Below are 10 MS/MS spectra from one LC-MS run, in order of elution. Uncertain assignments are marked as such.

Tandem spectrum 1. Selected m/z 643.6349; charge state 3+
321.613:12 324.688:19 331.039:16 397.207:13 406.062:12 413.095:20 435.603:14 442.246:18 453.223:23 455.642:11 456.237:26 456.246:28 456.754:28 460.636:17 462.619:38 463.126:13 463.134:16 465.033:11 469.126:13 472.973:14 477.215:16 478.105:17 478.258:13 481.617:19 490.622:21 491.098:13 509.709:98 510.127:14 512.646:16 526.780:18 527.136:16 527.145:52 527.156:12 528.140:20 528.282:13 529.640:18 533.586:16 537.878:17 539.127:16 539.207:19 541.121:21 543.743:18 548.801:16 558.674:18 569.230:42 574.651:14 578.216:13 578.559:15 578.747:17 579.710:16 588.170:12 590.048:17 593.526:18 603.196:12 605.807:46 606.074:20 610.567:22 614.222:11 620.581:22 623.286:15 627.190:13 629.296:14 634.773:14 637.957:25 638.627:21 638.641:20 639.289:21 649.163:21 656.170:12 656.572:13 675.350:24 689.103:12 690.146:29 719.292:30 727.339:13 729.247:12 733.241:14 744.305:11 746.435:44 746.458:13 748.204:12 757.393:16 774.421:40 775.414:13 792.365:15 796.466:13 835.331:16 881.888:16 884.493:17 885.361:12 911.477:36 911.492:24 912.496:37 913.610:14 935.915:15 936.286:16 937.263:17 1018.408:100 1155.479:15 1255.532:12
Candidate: RTAQAFVHPSDQDEGRD
Confidence: highly likely
Peak identities: 456.246 is b8^2, 509.709 is y9^2, 528.282 is b5, 569.230 is y10-18^2, 605.807 is b11^2, 637.957 is p-17^3, 675.350 is b6, 719.292 is y6, 727.339 is b13^2, 746.435 is a7, 757.393 is b7-17, 774.421 is b7, 911.492 is b8, 1018.408 is y9, 1155.479 is y10

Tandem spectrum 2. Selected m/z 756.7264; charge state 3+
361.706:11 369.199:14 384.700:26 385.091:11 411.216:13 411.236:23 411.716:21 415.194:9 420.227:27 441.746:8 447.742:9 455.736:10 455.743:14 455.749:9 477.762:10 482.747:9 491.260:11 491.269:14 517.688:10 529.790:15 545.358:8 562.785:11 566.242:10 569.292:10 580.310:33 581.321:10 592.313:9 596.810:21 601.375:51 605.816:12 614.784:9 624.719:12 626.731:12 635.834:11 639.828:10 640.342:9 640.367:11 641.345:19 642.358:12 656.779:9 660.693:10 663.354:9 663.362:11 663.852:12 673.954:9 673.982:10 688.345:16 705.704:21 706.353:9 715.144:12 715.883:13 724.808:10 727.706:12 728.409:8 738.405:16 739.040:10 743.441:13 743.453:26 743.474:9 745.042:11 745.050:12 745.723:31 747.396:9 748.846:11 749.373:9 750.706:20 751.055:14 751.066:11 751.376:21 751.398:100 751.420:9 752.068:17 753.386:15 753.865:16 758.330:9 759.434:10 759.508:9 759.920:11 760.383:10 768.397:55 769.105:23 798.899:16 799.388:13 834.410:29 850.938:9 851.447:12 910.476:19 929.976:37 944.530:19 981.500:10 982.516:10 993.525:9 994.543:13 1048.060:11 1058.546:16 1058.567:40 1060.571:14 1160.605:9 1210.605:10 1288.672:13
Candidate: GPGAKSAAQAAAQTNSNAAGKQLR
Confidence: highly likely
Peak identities: 384.700 is b9^2, 411.216 is b10-18^2, 411.236 is b5, 411.716 is b10-17^2, 415.194 is internal AQTN, 420.227 is b10^2, 455.743 is b11^2, 482.747 is b12-17^2, 491.260 is b12^2, 529.790 is y10^2, 580.310 is y11^2, 596.810 is b14-18^2, 601.375 is y5, 605.816 is b14^2, 635.834 is y12-17^2, 640.342 is b8, 706.353 is b16^2, 743.453 is y7, 751.055 is p-17^3, 751.376 is b9-17, 768.397 is b9, 798.899 is b18^2, 834.410 is b19^2, 910.476 is b11, 944.530 is y9, 981.500 is b12, 993.525 is y20^2, 1058.567 is y10, 1210.605 is b14

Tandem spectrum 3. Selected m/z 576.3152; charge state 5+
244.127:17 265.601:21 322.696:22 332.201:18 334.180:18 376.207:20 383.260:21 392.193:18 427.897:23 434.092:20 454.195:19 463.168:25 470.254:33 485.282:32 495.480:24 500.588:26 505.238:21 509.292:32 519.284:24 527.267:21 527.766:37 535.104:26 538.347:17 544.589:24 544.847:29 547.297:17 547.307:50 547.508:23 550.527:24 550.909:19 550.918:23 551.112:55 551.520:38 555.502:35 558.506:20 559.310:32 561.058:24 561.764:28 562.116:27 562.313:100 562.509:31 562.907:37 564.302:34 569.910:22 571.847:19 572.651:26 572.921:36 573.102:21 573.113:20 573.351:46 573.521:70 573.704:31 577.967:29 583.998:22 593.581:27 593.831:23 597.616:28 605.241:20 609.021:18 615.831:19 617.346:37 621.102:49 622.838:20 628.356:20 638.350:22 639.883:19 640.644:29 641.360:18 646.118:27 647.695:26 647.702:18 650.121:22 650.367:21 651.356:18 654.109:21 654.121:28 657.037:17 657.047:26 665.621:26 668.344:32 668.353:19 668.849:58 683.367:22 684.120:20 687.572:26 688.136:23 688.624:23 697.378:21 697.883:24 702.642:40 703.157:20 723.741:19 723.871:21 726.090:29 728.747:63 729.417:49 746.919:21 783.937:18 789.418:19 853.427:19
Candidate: AGHNKWSKVRHIKGPKDMERSRIF
Confidence: about even
Peak identities: 527.267 is y8^2, 609.021 is b16^3, 651.356 is b11^2, 657.037 is y16^3, 668.344 is y11^2, 728.747 is y18^3

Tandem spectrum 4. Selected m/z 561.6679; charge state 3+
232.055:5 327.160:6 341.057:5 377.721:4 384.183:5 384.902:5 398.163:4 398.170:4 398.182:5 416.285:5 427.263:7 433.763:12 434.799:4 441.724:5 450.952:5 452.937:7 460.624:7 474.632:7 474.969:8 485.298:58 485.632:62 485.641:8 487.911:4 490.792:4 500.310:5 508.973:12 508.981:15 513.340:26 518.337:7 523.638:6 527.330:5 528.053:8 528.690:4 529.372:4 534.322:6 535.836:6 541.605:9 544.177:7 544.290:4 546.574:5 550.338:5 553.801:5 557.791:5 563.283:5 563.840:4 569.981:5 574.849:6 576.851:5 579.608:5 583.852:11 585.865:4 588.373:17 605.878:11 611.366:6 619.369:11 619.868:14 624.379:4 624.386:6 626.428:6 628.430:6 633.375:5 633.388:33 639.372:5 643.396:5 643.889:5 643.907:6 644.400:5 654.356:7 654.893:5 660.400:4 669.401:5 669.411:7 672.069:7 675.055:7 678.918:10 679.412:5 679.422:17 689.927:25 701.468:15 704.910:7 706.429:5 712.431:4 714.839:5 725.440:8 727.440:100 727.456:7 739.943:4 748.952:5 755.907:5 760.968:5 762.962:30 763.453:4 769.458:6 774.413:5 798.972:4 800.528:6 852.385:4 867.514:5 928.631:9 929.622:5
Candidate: SAAPAGGDKKVIATKVLG
Confidence: almost certain
Peak identities: 327.160 is b4, 398.170 is internal PAGGD, 416.285 is y4, 485.298 is y15^3, 485.632 is y15^3 iso1, 500.310 is y5-17, 508.973 is y16^3, 588.373 is y6, 605.878 is y12-18^2, 643.396 is y13^2, 678.918 is y14^2, 701.468 is y7, 727.440 is y15^2, 762.962 is y16^2, 800.528 is y8, 928.631 is y9

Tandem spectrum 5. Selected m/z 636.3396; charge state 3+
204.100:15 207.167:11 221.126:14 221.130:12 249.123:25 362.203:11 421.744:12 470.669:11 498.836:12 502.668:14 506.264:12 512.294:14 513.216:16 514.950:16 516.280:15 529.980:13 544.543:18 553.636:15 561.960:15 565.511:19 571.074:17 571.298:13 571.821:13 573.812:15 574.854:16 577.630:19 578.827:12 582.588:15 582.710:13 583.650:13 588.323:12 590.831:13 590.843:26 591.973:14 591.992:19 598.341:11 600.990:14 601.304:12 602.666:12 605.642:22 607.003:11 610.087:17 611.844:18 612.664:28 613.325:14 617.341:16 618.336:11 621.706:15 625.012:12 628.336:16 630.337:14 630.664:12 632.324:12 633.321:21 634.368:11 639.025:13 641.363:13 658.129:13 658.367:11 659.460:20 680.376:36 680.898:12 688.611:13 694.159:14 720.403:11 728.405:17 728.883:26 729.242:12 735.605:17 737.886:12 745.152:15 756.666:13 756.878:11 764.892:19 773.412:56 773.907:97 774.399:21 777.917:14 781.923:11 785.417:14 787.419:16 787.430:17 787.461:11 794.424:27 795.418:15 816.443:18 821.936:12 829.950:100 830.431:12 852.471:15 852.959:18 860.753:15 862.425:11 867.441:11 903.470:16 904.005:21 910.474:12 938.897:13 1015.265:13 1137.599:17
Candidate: TFIADHIRHHAKYLNA
Confidence: almost certain
Peak identities: 204.100 is y2, 221.130 is a2, 249.123 is b2, 362.203 is b3, 553.636 is y14^3, 611.844 is y10^2, 630.337 is p-18^3, 630.664 is p-17^3, 680.376 is y11^2, 728.883 is y12-18^2, 737.886 is y12^2, 764.892 is y13-17^2, 773.412 is y13^2, 773.907 is y13^2 iso1, 787.419 is b13-17^2, 816.443 is y7, 829.950 is y14^2, 852.471 is b14^2, 903.470 is y15^2

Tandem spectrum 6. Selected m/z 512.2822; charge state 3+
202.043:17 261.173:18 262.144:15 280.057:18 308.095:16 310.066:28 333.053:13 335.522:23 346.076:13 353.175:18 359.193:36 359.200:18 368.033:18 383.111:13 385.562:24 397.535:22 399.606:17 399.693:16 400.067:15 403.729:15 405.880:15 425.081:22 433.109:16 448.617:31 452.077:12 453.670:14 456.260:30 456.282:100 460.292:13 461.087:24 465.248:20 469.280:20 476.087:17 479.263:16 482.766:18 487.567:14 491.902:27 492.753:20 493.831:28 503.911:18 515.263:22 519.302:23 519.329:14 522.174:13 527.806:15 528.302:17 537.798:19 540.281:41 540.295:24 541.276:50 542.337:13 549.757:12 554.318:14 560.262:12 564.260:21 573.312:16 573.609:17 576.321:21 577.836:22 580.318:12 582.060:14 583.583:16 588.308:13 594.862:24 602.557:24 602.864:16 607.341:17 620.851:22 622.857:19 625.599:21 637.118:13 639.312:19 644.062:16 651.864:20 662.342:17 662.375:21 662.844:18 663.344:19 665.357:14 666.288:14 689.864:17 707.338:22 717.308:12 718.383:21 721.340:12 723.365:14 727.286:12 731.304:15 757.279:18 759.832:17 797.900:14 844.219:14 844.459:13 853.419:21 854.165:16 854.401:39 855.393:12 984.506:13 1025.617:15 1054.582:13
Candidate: VLKDPKFFSNPKD
Confidence: almost certain
Peak identities: 262.144 is y2, 359.193 is y3, 456.282 is b4, 540.281 is y9^2, 560.262 is y5, 580.318 is b10-17^2, 707.338 is y6, 718.383 is y12^2, 854.401 is y7

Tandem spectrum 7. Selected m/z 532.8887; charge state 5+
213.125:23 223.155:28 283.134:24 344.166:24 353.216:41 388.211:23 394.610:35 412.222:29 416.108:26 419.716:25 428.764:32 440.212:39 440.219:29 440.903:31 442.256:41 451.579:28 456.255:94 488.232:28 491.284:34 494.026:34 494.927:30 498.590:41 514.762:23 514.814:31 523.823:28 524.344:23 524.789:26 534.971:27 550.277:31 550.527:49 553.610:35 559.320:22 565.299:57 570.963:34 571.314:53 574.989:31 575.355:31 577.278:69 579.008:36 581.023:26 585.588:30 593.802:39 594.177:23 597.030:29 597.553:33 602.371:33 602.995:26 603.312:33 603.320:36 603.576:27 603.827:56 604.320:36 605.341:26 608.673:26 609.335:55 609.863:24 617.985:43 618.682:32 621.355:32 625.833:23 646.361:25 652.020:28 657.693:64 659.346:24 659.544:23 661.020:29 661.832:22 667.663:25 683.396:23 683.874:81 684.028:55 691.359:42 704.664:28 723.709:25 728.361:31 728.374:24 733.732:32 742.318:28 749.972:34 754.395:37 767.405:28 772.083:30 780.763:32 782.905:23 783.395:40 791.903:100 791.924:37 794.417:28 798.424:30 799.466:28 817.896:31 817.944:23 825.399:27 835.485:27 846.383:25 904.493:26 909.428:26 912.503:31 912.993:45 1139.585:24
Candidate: HIPDNLFLKTDGRVKYTMNRNK
Confidence: highly likely
Peak identities: 223.155 is a2, 440.212 is internal IPDN, 456.255 is y11^3, 570.963 is y14^3, 577.278 is b5, 608.673 is y15^3, 646.361 is y10-18^2, 657.693 is y16^3, 683.874 is y11^2, 754.395 is b13^2, 782.905 is y13-18^2, 783.395 is y13-17^2, 791.903 is y13^2, 909.428 is y7-17, 912.503 is y15^2

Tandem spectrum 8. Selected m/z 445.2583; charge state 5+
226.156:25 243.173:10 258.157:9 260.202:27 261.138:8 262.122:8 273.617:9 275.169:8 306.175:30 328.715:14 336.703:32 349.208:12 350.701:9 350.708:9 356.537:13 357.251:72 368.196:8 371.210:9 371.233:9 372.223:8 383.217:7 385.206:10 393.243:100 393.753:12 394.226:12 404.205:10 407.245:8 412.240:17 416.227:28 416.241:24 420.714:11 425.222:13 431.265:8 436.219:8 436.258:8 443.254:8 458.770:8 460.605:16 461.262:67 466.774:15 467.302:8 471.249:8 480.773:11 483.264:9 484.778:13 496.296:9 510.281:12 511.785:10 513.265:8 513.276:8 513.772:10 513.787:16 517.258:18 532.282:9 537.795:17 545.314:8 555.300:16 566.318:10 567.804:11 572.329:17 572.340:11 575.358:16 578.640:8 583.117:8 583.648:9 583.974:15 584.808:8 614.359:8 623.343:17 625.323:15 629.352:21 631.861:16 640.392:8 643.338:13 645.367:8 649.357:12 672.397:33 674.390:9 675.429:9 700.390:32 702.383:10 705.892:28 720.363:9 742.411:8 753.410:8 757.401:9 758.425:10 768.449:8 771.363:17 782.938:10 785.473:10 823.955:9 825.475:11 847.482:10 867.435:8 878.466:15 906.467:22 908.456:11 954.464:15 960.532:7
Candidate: RTWKGAIFGGFKSKDSVPKL
Confidence: almost certain
Peak identities: 243.173 is y2-17, 258.157 is b2, 260.202 is y2, 306.175 is b5-18^2, 350.701 is b6^2, 357.251 is y3, 407.245 is b7^2, 416.227 is internal TWK, 416.241 is a3, 480.773 is b8^2, 537.795 is b10^2, 555.300 is b4-17, 566.318 is y10-17^2, 572.329 is b4, 623.343 is y12-17^2, 629.352 is b5, 631.861 is y12^2, 672.397 is a6, 700.390 is b6, 753.410 is y14-17^2, 768.449 is y7-18, 782.938 is b14^2, 960.532 is b8

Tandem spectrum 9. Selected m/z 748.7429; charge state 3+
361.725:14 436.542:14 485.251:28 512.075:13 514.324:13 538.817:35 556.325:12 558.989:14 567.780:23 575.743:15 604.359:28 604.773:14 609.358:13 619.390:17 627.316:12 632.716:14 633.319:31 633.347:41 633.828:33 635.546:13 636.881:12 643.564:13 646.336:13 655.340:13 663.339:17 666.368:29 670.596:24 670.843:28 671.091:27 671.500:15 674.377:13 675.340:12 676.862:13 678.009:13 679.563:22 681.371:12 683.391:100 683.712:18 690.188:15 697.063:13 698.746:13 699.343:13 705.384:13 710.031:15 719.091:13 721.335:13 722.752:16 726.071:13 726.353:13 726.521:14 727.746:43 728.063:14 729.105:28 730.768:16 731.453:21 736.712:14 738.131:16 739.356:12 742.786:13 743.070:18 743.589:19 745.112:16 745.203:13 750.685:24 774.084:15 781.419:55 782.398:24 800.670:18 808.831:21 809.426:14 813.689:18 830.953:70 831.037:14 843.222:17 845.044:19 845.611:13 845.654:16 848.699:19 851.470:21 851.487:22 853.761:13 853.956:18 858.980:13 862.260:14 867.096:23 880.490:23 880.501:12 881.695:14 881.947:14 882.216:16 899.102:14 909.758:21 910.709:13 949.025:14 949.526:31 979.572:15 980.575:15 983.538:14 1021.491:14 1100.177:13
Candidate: TFVHVVPAKPEGTFKLVDM[Oxidation]L
Confidence: highly likely
Peak identities: 485.251 is b4, 538.817 is b10^2, 633.319 is y11^2, 683.391 is b6, 743.070 is p-17^3, 781.419 is y14^2, 830.953 is y15^2, 851.470 is b8, 880.490 is y16^2, 949.025 is y17^2, 949.526 is y17^2 iso1, 979.572 is b9, 980.575 is b9 iso1, 983.538 is b18^2

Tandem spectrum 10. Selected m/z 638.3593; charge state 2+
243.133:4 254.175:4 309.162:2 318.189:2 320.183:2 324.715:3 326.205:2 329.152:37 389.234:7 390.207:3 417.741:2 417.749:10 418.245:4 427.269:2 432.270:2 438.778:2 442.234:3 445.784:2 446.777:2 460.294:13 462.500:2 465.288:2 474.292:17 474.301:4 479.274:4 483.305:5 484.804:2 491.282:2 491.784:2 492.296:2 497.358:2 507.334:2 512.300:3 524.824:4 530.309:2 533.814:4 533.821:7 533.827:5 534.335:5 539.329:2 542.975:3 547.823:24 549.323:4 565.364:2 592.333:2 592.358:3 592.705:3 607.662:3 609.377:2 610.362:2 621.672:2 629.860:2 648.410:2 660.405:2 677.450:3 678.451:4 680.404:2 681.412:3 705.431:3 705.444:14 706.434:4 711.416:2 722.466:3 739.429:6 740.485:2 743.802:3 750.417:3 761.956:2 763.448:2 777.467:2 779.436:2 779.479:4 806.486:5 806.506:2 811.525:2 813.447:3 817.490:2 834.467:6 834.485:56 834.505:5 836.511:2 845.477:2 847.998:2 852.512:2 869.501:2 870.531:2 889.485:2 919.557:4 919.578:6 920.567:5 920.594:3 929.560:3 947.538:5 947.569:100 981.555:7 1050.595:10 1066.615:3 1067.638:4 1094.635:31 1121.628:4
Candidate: GPAPRILELFY
Confidence: almost certain
Peak identities: 243.133 is internal LE, 329.152 is y2, 417.749 is b8^2, 442.234 is y3, 465.288 is b9-18^2, 474.292 is b9^2, 479.274 is b5, 547.823 is b10^2, 592.358 is b6, 609.377 is internal PRILE, 677.450 is a7, 705.444 is b7, 779.436 is y6-18, 806.486 is a8, 834.485 is b8, 919.578 is a9, 929.560 is b9-18, 947.569 is b9, 1050.595 is y8, 1094.635 is b10, 1121.628 is y9

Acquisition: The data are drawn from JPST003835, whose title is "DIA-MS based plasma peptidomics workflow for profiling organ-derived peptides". The sample was prepared from Mus musculus. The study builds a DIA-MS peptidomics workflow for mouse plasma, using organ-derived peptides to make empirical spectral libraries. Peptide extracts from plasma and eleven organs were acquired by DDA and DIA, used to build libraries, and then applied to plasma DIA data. Conditions of this sample: material: liver; extract: endogenous peptide extract. Enzyme field: none; sample not digested. Instrument | timsTOF HT.